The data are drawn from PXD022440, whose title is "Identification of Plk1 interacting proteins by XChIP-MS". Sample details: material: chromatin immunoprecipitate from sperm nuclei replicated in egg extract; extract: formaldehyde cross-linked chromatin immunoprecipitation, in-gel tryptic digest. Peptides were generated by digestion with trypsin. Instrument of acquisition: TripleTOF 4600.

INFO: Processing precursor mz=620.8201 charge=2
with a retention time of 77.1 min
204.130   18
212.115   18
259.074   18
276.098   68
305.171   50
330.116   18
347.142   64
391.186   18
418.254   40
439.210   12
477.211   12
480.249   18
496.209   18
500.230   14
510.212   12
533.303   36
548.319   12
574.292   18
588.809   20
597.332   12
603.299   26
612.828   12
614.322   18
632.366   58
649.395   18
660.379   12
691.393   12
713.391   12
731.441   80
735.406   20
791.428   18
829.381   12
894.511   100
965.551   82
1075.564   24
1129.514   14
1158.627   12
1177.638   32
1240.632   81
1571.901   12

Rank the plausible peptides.
M(ox)QAYVVDITGK
How sure: 99%
Other candidates: none close

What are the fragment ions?
259.074 [b2-NH3] | 276.098 [b2] | 330.116 [b3-NH3] | 347.142 [b3] | 510.212 [b4] | 533.303 [y5] | 632.366 [y6] | 731.441 [y7] | 894.511 [y8] | 965.551 [y9] | 1075.564 [y10-H2O]

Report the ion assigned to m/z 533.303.
Ion y5 is the peak at m/z 533.303: the last 5 residues (DITGK), charge 1+.